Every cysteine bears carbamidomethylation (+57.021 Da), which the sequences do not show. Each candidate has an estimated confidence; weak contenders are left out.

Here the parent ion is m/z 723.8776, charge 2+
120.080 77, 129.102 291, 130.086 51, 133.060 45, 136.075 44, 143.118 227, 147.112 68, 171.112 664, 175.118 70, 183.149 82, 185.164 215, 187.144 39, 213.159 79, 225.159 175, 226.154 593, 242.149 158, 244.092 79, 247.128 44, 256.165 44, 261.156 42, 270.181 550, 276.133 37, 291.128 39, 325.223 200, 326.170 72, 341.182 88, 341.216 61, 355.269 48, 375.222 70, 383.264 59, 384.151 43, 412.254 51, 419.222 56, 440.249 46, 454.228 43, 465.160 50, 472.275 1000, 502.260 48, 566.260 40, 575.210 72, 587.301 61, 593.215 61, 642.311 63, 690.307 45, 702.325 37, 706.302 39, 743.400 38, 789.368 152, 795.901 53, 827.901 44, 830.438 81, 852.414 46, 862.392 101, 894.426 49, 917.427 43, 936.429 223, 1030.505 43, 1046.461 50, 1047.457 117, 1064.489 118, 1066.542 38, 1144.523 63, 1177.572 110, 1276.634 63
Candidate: VAVIQFSDDPKVE, probability 99%
Monoisotopic mass: 1445.7402 Da; Precursor mass error: +0.3 ppm; Share of listed intensity explained: 69%; Bond coverage: 10 of 12; Precursor neutral mass: 1445.741 Da; Stretches of unproven order: V1-A2, V12-E13
Peak assignments:
120.080 77 "imm. F", 129.102 291 "?", 130.086 51 "?", 133.060 45 "?", 136.075 44 "?", 143.118 227 "a2", 147.112 68 "?", 171.112 664 "b2", 175.118 70 "?", 183.149 82 "?", 185.164 215 "int(VI-CO)", 187.144 39 "?", 213.159 79 "int(VI)", 225.159 175 "?", 226.154 593 "int(PK)", 242.149 158 "int(IQ)", 244.092 79 "?", 247.128 44 "y2", 256.165 44 "?", 261.156 42 "?", 270.181 550 "b3", 276.133 37 "int(QF)", 291.128 39 "?", 325.223 200 "int(PKV)", 326.170 72 "?", 341.182 88 "int(DPK)", 341.216 61 "int(VIQ)", 355.269 48 "a4", 375.222 70 "y3", 383.264 59 "b4", 384.151 43 "?", 412.254 51 "int(AVIQ)", 419.222 56 "?", 440.249 46 "int(DPKV)", 454.228 43 "?", 465.160 50 "int(FSDD)", 472.275 1000 "y4", 502.260 48 "?", 566.260 40 "?", 575.210 72 "?", 587.301 61 "y5", 593.215 61 "?", 642.311 63 "?", 690.307 45 "?", 702.325 37 "y6", 706.302 39 "?", 743.400 38 "?", 789.368 152 "y7", 795.901 53 "?", 827.901 44 "?", 830.438 81 "?", 852.414 46 "?", 862.392 101 "?", 894.426 49 "?", 917.427 43 "?", 936.429 223 "y8", 1030.505 43 "?", 1046.461 50 "?", 1047.457 117 "y9-NH3", 1064.489 118 "y9", 1066.542 38 "?", 1144.523 63 "?", 1177.572 110 "y10", 1276.634 63 "y11"

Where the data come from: The sample originates from Homo sapiens. The sample: clinical group: histologically normal; time: adult; material: gallbladder; extract: basic reversed-phase peptide fractionation; method: basic reversed-phase fractionation, LTQ Orbitrap Elite; fraction: 09. Fragmentation method: HCD.